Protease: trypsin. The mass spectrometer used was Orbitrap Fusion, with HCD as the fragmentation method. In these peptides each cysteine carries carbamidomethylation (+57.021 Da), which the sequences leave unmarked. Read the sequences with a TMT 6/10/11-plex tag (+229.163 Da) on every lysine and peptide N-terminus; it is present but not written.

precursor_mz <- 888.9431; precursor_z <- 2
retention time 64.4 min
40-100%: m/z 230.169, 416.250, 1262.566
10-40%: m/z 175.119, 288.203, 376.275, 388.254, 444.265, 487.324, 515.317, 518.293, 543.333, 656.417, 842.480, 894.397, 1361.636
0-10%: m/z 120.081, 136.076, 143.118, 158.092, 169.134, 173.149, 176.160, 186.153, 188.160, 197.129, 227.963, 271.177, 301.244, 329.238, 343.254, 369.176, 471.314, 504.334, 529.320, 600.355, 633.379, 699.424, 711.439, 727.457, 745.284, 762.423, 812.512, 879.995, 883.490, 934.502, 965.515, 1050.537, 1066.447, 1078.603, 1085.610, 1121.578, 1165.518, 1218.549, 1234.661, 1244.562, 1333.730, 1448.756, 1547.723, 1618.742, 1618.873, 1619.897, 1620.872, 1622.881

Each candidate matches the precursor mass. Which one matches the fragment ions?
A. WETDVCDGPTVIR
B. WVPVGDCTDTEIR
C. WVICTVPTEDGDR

Answer B: WVPVGDCTDTEIR.

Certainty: firm
Ion assignments:
y(1)-NH3	158.092
internal-VP-CO	169.134
y(1)	175.119
internal-VP	197.129
intact tag	230.169
y(2)-NH3	271.177
y(2)	288.203
internal-PVGD	369.176
a(1)	388.254
b(1)	416.250
a(2)	487.324
b(2)	515.317
y(4)	518.293
b(4)	711.439
b(6)	883.490
y(7)	894.397
y(9)	1066.447
y(10)	1165.518
y(11)-H2O	1244.562
y(11)	1262.566
y(12)	1361.636